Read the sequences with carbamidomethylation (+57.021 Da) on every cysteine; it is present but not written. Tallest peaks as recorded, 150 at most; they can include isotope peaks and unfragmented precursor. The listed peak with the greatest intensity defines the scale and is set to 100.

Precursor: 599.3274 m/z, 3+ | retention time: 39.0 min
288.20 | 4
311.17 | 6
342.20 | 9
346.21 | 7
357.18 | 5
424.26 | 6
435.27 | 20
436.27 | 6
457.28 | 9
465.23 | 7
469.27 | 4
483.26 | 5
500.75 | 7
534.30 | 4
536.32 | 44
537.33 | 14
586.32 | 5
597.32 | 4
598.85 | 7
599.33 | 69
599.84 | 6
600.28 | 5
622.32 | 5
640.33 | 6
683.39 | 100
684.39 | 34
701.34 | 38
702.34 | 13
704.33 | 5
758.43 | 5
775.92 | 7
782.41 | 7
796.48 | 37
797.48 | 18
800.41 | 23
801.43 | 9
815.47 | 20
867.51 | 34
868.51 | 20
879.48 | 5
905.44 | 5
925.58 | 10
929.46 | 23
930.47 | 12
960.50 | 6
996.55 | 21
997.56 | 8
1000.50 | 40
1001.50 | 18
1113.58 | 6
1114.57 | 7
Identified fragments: 288.20: y2, 342.20: y5++, 435.27: y3, 436.27: y3 iso1, 457.28: b5, 465.23: b9++, 500.75: b10++, 536.32: y4, 586.32: b6, 599.33: prec+++, 622.32: b12-NH3++, 683.39: y5, 684.39: y5 iso1, 701.34: b7, 702.34: b7 iso1, 782.41: b8-H2O, 796.48: y6, 797.48: y6 iso1, 800.41: b8, 867.51: y7, 868.51: y7 iso1, 929.46: b9, 996.55: y8, 1000.50: b10, 1001.50: b10 iso1, 1113.58: b11
Call: KVASAEDVEAIFTFLR
Estimated confidence: 0.90
Modified residues: none; Elemental formula: C82H130N20O25; Calculated monoisotopic mass: 1794.9516 Da; Matched intensity: 78%; Cleavages seen: 10 of 15; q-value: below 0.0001; Neutral mass: 1794.960 Da

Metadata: The sample was sourced from Myxococcus xanthus. The sample: material: cells; treatment: biotin 100 µM and cephalexin 35 µg/ml; time: 4 h; medium: 1% CTT liquid medium; extract: streptavidin enrichment of biotinylated proteins, on-bead tryptic digest. Digestion protease: trypsin. Peptides were fragmented with HCD and the spectra were recorded on Orbitrap Exploris 480.